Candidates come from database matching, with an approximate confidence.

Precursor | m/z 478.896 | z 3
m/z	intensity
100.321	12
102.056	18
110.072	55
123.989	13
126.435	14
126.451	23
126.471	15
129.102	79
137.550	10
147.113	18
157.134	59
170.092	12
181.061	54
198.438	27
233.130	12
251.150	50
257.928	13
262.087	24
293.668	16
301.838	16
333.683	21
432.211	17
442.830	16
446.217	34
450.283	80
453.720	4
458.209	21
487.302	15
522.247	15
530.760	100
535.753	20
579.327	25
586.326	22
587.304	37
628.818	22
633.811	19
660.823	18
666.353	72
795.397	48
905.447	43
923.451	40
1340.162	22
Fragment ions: 102.056 immonium E, 110.072 immonium H, 129.102 y1-H2O+, 147.113 y1+, 251.150 int LH, 262.087 b2+, 333.683 y5++, 450.283 y3+, 453.720 y7-NH3++, 522.247 y8-NH3++, 530.760 y8++, 579.327 y4+, 587.304 y9++, 660.823 y10++, 666.353 y5+, 795.397 y6+, 905.447 y7-H2O+, 923.451 y7+
Rank 1: NM[Oxidation]LHQESEFRK [0.99]
Mods: oxidation on M2; Share of listed intensity explained: 60%; Protein: Actin cytoskeleton-regulatory complex protein PAN1 (SMACR_05347, A0A8S8ZSI4); Protein positions: 589-599; Protein's organism: Sordaria macrospora; Neutral mass: 1433.666 Da; Residues whose order the peaks leave open: F9-R10

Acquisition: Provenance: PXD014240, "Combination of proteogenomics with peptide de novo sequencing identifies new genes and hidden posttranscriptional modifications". The sample under study is from Sordaria macrospora. Recorded for this sample: strain: R19027 (wild type); genotype: wild type; genome: PRJNA391581; material: mycelium; time: 7 days; medium: BMM liquid medium; method: trypsin digestion, pH 8. The peptides come from proteins digested with trypsin.